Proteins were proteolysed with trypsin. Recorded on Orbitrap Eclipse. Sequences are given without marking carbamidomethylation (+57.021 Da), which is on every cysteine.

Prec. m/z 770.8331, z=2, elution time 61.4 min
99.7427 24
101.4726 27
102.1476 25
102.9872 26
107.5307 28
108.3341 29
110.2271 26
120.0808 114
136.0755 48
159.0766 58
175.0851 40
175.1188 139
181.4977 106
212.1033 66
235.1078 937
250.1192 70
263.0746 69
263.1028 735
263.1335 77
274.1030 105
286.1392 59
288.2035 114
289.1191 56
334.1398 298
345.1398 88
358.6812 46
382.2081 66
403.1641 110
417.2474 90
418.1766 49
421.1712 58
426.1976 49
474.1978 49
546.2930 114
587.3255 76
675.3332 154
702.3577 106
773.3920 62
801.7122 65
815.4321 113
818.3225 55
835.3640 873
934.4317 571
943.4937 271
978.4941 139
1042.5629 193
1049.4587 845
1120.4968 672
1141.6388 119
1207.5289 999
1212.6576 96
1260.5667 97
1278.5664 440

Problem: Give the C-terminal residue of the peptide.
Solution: R = arginine.

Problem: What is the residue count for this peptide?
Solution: 13 residues in total.

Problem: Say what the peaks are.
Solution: 175.1188 y1 +R | 288.2035 y2 +L | 417.2474 y3 +E | 546.2930 y4 +E | 675.3332 y5 +E | 835.3640 y6 +C | 934.4317 y7 +V | 1049.4587 y8 +D | 1120.4968 y9 +A | 1207.5289 y10 +S | 1278.5664 y11 +A | 263.1028 b2 +DF | 334.1398 b3 +A | 421.1712 b4 +S | 403.1641 b4-H2O | 474.1978 b5-H2O | 235.1078 a2 | 159.0766 internal AS | 274.1030 internal SAD | 286.1392 internal ADV | 345.1398 internal ASAD | 120.0808 immonium F

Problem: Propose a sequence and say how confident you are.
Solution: DFASADVCEEELR (99%)
Probable second peptide in the scan: AGTVAVVGLQAANVDR [z=2] - 773.3920 y7 | 943.4937 y9 | 1042.5629 y10 | 1141.6388 y11